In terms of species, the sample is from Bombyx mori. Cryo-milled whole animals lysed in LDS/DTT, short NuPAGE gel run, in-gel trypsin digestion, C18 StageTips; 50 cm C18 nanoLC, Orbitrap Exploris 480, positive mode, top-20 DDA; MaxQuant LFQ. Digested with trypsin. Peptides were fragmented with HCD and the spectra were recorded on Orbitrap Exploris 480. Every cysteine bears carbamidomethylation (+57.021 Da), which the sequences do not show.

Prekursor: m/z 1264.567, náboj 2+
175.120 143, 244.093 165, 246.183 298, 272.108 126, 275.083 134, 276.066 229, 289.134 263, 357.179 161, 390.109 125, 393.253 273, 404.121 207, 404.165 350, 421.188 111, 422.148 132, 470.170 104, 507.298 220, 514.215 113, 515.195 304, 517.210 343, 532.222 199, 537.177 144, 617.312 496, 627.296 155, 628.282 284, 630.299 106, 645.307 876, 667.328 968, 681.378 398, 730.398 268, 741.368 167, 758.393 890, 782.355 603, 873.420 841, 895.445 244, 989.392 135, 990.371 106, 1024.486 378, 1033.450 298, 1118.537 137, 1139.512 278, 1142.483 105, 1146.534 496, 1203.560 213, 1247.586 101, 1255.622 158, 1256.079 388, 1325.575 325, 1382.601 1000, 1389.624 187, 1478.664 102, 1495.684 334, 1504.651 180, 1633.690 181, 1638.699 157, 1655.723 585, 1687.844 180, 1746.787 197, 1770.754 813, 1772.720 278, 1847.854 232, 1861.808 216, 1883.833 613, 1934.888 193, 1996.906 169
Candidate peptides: {"KCDQIIDCLGGEDEIDCNFVK": "99%"}
Molecular formula: C104H166N28O39S3; Backbone bonds with an ion: 17 of 20; Residues whose order the peaks leave open: K1-C2, G11-E12, V20-K21
Fragment matches:
ion	m/z
internal DQ	244.093
y2	246.183
b2-NH3	272.108
internal CN	275.083
internal CD	276.066
b2	289.134
internal DQI	357.179
internal DCN	390.109
y3	393.253
b3	404.165
y4	507.298
b4-H2O	514.215
b4-NH3	515.195
internal CDQI	517.210
b4	532.222
internal DCNF	537.177
a5	617.312
b5-H2O	627.296
b5-NH3	628.282
b5	645.307
y5	667.328
a6	730.398
b6-NH3	741.368
b6	758.393
y6	782.355
b7	873.420
y7	895.445
y8	1024.486
b8	1033.450
a9	1118.537
y9	1139.512
b9	1146.534
b10	1203.560
y11	1325.575
y12	1382.601
b12	1389.624
y13-NH3	1478.664
y13	1495.684
b13	1504.651
b14	1633.690
y14-NH3	1638.699
y14	1655.723
b15	1746.787
y15	1770.754
b16	1861.808
y16	1883.833
y17	1996.906